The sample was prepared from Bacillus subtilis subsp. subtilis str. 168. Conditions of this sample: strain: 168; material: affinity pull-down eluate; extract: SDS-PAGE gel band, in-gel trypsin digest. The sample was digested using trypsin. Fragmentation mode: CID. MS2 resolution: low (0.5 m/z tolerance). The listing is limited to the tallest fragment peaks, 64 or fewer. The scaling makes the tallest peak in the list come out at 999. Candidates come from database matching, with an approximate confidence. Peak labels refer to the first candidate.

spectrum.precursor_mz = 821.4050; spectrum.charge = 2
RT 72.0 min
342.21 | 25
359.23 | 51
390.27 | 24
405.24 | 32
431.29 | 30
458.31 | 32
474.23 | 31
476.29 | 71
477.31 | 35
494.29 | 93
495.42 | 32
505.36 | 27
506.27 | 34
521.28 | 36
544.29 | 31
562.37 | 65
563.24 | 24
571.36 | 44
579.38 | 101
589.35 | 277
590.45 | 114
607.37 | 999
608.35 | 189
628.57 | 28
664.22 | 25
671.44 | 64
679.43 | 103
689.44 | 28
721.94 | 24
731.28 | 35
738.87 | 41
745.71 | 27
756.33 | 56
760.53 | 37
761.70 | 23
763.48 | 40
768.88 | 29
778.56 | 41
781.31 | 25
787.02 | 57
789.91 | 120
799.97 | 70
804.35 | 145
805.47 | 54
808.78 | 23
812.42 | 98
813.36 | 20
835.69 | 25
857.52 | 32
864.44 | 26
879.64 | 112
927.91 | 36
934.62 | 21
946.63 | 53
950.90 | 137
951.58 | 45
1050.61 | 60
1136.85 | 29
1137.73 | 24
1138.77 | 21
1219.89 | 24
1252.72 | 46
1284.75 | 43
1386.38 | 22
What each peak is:
m/z 679.43: y5
m/z 778.56: y6 +V
m/z 879.64: y7 +T
m/z 950.90: y8 +A
m/z 1136.85: y10 +SV
m/z 359.23: b3 +FPN
m/z 506.27: b4 +M(+15.99)
m/z 763.48: b7 +SVA
m/z 864.44: b8 +T
m/z 760.53: y6-H2O
m/z 342.21: b3-NH3
m/z 946.63: b9-NH3
m/z 812.42: parent-H2O++
m/z 761.70: y6-H2O iso1
m/z 1137.73: y10 iso1
Candidate peptides:
#1 FPNM(+15.99)SVATVYNNLR	high, 90%
Mods: oxidation on M4
Theoretical neutral mass: 1640.7981 Da
Share of listed intensity explained: 19%
Backbone bonds with an ion: 6 of 13
Protein's organism: Bacillus subtilis
Order not shown by the fragments: F1-N3, S5-V6, Y10-R14